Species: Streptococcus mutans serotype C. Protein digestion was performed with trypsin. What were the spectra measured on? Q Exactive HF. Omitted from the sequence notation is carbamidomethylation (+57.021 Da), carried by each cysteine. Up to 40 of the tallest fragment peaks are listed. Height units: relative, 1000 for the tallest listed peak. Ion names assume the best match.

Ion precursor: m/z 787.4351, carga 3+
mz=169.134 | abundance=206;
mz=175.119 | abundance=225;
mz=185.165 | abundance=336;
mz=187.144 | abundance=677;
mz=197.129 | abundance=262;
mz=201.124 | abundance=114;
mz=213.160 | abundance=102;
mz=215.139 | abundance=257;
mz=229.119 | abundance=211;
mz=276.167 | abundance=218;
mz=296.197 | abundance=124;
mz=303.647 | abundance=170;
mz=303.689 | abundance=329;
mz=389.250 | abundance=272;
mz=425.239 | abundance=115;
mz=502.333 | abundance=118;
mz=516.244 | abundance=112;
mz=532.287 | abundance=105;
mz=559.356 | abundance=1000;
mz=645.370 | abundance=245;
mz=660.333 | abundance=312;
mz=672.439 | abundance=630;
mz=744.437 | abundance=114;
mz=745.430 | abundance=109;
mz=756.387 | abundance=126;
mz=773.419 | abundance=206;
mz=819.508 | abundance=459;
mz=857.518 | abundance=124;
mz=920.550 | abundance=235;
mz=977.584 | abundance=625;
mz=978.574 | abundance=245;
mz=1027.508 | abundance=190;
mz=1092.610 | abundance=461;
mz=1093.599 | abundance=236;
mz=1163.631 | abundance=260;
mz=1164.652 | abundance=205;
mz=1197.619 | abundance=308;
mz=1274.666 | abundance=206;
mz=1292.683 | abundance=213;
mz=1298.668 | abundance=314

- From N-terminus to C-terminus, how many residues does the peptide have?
  The peptide has 22 residues.

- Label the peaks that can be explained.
  175.119 y1+ +R, 276.167 y2+ +T, 389.250 y3+ +I, 502.333 y4+ +I, 559.356 y5+ +G, 672.439 y6+ +L, 819.508 y7+ +F, 920.550 y8+ +T, 977.584 y9+ +G, 1092.610 y10+ +D, 1163.631 y11+ +A, 1292.683 y12+ +E, 213.160 b2+ +LV, 660.333 b6+, 773.419 b7+ +L, 1274.666 y12-H2O+, 756.387 b7-NH3+, 185.165 a2+, 169.134 int PV-CO, 187.144 int IT-CO, 197.129 int PV, 201.124 int VE-CO, 215.139 int IT, 229.119 int VE, 296.197 int PVV, 425.239 int PVVE

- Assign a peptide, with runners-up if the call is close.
  LVDANFLPVVEADGTFLGIITR 99%

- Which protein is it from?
  CBS domain-containing protein (IGS65_000205, A0AAX1K2S9), residues 109 to 130.